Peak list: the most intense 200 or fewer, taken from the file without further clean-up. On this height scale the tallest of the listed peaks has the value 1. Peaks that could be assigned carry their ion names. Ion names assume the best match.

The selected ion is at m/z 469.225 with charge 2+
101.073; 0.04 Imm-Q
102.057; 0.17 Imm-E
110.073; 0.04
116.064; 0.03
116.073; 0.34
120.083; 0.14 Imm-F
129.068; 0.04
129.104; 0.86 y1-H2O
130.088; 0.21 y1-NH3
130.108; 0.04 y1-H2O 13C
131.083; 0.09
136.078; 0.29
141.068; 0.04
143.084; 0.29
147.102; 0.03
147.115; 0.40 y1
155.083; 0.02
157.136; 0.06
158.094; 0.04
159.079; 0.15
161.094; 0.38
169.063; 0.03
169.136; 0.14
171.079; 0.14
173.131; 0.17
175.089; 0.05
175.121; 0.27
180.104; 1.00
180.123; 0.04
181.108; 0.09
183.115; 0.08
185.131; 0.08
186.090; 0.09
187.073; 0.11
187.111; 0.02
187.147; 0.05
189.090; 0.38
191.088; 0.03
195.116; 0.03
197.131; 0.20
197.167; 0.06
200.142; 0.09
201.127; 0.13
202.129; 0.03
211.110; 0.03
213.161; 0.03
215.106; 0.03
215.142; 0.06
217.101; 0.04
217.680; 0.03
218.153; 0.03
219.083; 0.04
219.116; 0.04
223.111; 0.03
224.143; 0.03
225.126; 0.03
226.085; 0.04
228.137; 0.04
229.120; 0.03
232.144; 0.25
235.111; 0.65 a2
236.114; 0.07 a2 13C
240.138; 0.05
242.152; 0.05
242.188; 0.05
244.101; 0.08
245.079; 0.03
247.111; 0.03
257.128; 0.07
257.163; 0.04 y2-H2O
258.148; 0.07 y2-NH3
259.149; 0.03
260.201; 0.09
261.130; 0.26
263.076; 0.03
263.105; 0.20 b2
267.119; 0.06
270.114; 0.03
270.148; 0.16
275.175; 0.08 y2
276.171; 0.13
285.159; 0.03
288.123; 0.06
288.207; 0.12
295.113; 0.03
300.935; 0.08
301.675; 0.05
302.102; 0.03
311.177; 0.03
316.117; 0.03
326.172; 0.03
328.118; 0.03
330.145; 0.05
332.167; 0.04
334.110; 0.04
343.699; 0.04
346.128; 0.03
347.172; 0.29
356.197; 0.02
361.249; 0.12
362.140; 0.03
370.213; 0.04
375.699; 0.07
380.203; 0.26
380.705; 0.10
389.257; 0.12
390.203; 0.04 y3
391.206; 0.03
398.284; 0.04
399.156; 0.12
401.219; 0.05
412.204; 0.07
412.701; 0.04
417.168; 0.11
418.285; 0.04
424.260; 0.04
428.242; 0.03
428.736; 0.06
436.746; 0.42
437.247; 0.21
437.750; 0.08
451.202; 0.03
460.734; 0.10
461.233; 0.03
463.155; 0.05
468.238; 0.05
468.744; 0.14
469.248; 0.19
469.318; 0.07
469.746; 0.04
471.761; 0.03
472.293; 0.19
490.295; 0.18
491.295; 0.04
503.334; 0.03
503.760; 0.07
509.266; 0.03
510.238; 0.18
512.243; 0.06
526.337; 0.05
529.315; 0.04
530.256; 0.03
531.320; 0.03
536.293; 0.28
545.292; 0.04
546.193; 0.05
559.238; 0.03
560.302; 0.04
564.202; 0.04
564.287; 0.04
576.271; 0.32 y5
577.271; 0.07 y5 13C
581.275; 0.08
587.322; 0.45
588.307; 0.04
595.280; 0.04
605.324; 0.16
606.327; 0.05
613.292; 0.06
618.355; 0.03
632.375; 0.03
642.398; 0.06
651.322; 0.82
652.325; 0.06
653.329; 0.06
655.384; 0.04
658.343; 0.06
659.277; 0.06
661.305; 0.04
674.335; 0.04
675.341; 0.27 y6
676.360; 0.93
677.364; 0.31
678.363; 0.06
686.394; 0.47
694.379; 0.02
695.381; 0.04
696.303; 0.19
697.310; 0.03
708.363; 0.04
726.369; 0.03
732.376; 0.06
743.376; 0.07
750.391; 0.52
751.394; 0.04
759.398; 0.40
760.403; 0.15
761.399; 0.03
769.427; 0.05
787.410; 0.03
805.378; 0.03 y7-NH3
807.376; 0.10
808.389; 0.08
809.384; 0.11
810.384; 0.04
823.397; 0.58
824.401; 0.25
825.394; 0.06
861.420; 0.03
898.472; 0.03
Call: DFVGEDQK 0.90
Calculated monoisotopic mass: 936.4189 Da
Explained intensity: 16%
Protein match: Ribonuclease Z (rnz, A0AAW9K7B1)
Location: 196-203
Protein's organism: Carnobacterium maltaromaticum
Precursor neutral mass: 936.435 Da

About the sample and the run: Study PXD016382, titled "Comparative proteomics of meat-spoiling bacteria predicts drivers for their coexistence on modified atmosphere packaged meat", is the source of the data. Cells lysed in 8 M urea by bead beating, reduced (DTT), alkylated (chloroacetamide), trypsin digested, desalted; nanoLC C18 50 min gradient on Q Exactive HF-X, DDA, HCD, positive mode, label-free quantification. Sample conditions: material: bacterial cells; medium: meat simulation medium; time: exponential growth phase. The proteins had been digested by trypsin. Acquisition details: instrument Q Exactive HF-X, fragmentation HCD.